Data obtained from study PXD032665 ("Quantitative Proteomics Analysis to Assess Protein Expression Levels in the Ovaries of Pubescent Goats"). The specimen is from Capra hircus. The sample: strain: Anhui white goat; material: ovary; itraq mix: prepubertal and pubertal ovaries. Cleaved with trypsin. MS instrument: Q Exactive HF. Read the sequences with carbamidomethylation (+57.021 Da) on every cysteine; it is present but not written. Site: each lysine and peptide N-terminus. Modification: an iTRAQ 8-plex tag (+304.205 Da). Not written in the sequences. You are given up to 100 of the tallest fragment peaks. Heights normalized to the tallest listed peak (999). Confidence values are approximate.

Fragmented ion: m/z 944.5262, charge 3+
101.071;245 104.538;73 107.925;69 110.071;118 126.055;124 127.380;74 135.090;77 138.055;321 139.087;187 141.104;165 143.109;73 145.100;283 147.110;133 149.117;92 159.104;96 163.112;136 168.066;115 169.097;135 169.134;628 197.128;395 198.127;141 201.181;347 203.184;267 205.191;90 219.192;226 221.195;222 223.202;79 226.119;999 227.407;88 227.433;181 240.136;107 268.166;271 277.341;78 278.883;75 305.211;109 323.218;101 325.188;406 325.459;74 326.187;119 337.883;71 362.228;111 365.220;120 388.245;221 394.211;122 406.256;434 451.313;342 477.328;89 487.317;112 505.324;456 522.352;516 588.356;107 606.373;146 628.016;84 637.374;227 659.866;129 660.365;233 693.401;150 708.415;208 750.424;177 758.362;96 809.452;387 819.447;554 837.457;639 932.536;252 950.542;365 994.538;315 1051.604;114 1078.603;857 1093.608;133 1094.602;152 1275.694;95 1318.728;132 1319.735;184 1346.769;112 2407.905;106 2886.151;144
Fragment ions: 451.31 is y1, 522.35 is y2, 637.37 is y3, 708.42 is y4, 809.45 is y5, 994.54 is y7, 1093.61 is y8, 1318.73 is y10, 659.87 is y10^2, 406.26 is b1, 505.32 is b2, 606.37 is b3, 693.40 is b4, 750.42 is b5, 837.46 is b6, 950.54 is b7, 1078.60 is b8, 487.32 is b2-H2O, 588.36 is b3-H2O, 819.45 is b6-H2O, 932.54 is b7-H2O, 477.33 is a2, 169.10 is int. AP, 169.13 is int. PV-CO, 197.13 is int. PV, 226.12 is int. QP, 325.19 is int. QPV, 101.07 is immonium Q, 305.21 is cleaved tag, 1094.60 is y8 iso1, 1319.74 is y10 iso1
Assignment: TVTSGSIQPVAPAPQVGQTADAK
Conf.: 0.99
Modified residues: only the fixed ones
Monoisotopic mass: 2830.5650 Da
Share of listed intensity explained: 62%
Neutral mass: 2830.557 Da
Order not fixed by the main ion series: P9-A13, P14-Q15, G17-Q18